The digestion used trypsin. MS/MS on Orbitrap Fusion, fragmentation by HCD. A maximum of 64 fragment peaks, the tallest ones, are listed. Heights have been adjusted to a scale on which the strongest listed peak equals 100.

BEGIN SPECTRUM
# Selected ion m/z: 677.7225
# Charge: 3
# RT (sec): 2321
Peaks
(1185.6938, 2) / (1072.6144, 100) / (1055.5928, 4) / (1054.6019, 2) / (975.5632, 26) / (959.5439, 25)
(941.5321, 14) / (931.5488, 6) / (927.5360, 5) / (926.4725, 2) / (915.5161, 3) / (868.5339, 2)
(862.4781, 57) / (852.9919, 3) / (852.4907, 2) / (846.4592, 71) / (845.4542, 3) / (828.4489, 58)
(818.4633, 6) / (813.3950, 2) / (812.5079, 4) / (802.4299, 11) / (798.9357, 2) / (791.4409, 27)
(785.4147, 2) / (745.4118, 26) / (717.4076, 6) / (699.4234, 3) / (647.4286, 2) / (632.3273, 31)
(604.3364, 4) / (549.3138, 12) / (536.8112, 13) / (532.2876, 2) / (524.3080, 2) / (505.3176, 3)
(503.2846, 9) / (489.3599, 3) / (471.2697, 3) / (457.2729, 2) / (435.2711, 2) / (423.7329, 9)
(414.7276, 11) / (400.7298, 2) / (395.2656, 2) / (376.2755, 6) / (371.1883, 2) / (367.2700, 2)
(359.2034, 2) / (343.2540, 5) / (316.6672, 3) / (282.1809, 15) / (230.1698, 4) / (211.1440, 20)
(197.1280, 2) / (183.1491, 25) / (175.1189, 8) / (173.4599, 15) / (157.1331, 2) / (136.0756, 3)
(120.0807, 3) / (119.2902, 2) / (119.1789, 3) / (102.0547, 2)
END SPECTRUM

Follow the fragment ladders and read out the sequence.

A neutral mass of 2030.146 Da follows from the precursor at m/z 677.7225 with charge 3+.

With water plus a proton (19.018) as the starting point, the y ladder from the C-terminus reads:
y1 175.1189: +156.1011 = R
y3 435.2711: +260.1522 = a gap that may be F + L/I (this step gives no order)
y4 549.3138: +114.0427 = N
y6 791.4409: +242.1271 = a gap that may be E + L/I (this step gives no order)
y7 862.4781: +71.0372 = A
y8 975.5632: +113.0851 = L/I
y9 1072.6144: +97.0512 = P
y10 1185.6938: +113.0794 = L/I
Delta mass, final y ion to intact peptide (MH+): 845.46 = a gap of unknown composition

b ladder as read from the N-terminus, with a proton (1.007) as the base:
b1 343.2540: +342.2467 = L/I with the terminal +229.16
b2 503.2846: +160.0306 = C(+57.02)
b3 632.3273: +129.0427 = E
b4 745.4118: +113.0845 = L/I
b5 846.4592: +101.0474 = T
b6 959.5439: +113.0847 = L/I

Partial sequence: (tmt)-LC(cam)ELTLPLA{242.1271}N{260.1522}R. Leu and Ile weigh the same, so both are written L.

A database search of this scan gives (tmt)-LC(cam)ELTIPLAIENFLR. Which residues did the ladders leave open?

The gap of 242.1271 is IE, calculated 242.127.
The gap of 260.1522 is FL, calculated 260.152.
Whole peptide: calculated 2030.144 Da, measured 2030.146.

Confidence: 0.99
Peak identities:
102.0547  E immonium
120.0807  F immonium
175.1189  y1
183.1491  internal IP-CO
211.1440  internal IP
230.1698  tag ion
282.1809  internal PLA
343.2540  b1
395.2656  internal IPLA
435.2711  y3
503.2846  b2
524.3080  internal PLAIE
532.2876  y4-NH3
536.8112  y9²⁺
549.3138  y4
604.3364  a3
632.3273  b3
745.4118  b4
791.4409  y6
818.4633  a5
828.4489  b5-H2O
845.4542  y7-NH3
846.4592  b5
862.4781  y7
931.5488  a6
941.5321  b6-H2O
959.5439  b6
975.5632  y8
1054.6019  y9-H2O
1055.5928  y9-NH3
1072.6144  y9
1185.6938  y10